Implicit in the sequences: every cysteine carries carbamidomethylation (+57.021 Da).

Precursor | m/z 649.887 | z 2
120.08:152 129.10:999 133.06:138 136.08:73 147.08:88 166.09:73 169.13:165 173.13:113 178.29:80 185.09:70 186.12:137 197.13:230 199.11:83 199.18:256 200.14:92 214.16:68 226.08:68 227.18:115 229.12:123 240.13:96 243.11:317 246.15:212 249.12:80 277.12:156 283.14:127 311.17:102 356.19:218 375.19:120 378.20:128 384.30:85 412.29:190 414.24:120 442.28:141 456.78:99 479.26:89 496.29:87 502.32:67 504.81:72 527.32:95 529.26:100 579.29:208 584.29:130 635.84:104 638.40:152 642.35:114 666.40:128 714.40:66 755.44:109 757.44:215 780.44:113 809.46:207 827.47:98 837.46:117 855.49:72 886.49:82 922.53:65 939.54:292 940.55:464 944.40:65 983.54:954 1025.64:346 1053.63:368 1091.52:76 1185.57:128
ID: KAVIKDGDILLN - firm
Mods: none
Monoisotopic mass: 1297.7606 Da
Intensity explained: 32%
Cleavages seen: 6 of 11
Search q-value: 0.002
Observed mass: 1297.759 Da
Specificity: one end was not made by the enzyme
Stretches of unproven order: K1-A2, V3-I4, K5-D8
Explained peaks:
133.06 → y(1)
246.15 → y(2)
200.14 → b(2)
412.29 → b(4)
827.47 → b(8)
414.24 → b(8)²⁺
940.55 → b(9)
1053.63 → b(10)
527.32 → b(10)²⁺
229.12 → y(2)-NH3
983.54 → y(9)-NH3
922.53 → b(9)-H2O
384.30 → a(4)
1025.64 → a(10)

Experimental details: The sample was taken from Caenorhabditis elegans. Recorded for this sample: strain: syp-4::ha(ie29); gfp::cosa-1(meIs8); genotype: HA-tagged SYP-4, GFP-tagged COSA-1; material: meiotic nuclei from germline; time: young adult (48 hours after L1); medium: peptone-enriched nematode growth medium with E. coli OP50; treatment: bait: anti-HA antibody (SYP-4::HA); extract: anti-HA immunoprecipitation, in-gel digestion. Digestion enzyme: chymotrypsin.